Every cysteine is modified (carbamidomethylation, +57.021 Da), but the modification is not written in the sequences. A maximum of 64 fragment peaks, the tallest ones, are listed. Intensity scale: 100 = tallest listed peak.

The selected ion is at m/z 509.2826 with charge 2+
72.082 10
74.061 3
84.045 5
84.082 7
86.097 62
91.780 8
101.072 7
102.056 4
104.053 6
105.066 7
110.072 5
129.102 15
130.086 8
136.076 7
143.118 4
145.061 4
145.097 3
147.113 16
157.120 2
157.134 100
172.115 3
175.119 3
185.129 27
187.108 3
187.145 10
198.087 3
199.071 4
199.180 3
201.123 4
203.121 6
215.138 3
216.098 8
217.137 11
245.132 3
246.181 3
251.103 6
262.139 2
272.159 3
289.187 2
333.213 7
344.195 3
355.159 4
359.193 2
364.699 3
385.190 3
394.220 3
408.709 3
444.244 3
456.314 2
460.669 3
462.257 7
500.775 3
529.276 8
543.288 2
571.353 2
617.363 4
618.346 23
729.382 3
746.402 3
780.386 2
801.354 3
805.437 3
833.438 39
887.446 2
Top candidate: AISQGVESVK (prob. 99%)
PTMs: none
Monoisotopic mass: 1016.5502 Da
Precursor error: +0.4 ppm
Protein match: Mitochondrial import inner membrane translocase subunit TIM44 (Timm44, O35857)
Protein positions: 178-187
Species: Mus musculus
Neutral mass: 1016.551 Da
Order not fixed by the main ion series: A1-I2, G5-V6
Fragment matches:
72.082 10 Imm-V
74.061 3 ?
84.045 5 Imm-E-H2O
84.082 7 Imm-K-NH3
86.097 62 Imm-L/I
91.780 8 ?
101.072 7 Imm-Q
102.056 4 Imm-E
104.053 6 ?
105.066 7 ?
110.072 5 ?
129.102 15 y1-H2O
130.086 8 y1-NH3
136.076 7 ?
143.118 4 ?
145.061 4 ?
145.097 3 ?
147.113 16 y1
157.120 2 ?
157.134 100 a2
172.115 3 ?
175.119 3 ?
185.129 27 b2
187.108 3 int(SV)
187.145 10 ?
198.087 3 int(SQ-H2O)
199.071 4 ?
199.180 3 ?
201.123 4 int(IS)
203.121 6 ?
215.138 3 ?
216.098 8 int(SQ)
217.137 11 ?
245.132 3 ?
246.181 3 y2
251.103 6 ?
262.139 2 ?
272.159 3 b3
289.187 2 ?
333.213 7 y3
344.195 3 ?
355.159 4 ?
359.193 2 ?
364.699 3 y7-H2O 2+
385.190 3 ?
394.220 3 ?
408.709 3 y8-NH3 2+
444.244 3 y4-H2O
456.314 2 ?
460.669 3 ?
462.257 7 y4
500.775 3 ?
529.276 8 ?
543.288 2 ?
571.353 2 ?
617.363 4 ?
618.346 23 y6
729.382 3 y7-NH3
746.402 3 y7
780.386 2 ?
801.354 3 ?
805.437 3 ?
833.438 39 y8
887.446 2 ?

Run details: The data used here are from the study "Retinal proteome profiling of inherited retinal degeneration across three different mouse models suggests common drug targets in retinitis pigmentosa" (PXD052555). Material from Mus musculus was analysed. Recorded for this sample: material: retina; genotype: wild type; health: healthy; time: postnatal day 38; setting: dark rearing to postnatal day 28, then cyclic light rearing for 9 days; sex: male. The protease here was trypsin. Data were collected with HCD fragmentation on Q Exactive.